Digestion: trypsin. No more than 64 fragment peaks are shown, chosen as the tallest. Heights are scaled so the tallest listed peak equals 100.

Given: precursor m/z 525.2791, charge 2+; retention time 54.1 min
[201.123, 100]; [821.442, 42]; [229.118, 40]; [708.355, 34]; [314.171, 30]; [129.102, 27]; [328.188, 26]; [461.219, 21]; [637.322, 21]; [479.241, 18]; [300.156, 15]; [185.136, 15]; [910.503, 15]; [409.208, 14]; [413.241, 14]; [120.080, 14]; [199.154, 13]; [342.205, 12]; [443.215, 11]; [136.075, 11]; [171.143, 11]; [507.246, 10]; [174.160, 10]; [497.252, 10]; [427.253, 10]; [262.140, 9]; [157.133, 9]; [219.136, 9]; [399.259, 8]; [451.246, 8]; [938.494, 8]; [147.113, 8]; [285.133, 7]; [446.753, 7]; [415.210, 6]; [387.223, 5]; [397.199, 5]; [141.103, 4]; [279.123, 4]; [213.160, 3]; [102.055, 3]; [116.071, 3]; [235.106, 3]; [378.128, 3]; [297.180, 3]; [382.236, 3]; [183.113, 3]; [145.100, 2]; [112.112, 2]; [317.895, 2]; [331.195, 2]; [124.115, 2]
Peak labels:
147.113 y1
262.140 y2
409.208 y3
637.322 y5
708.355 y6
821.442 y7
229.118 b2
342.205 b3
413.241 b4
129.102 y1-H2O
201.123 a2
300.156 internal-ALD
378.128 internal-DFD
120.080 imm. F
Proposed peptide: DIIALDFDK [0.50]; or DILALDFDK [0.50]
The sequence fits with Ile and with Leu.
Measured neutral mass: 1048.544 Da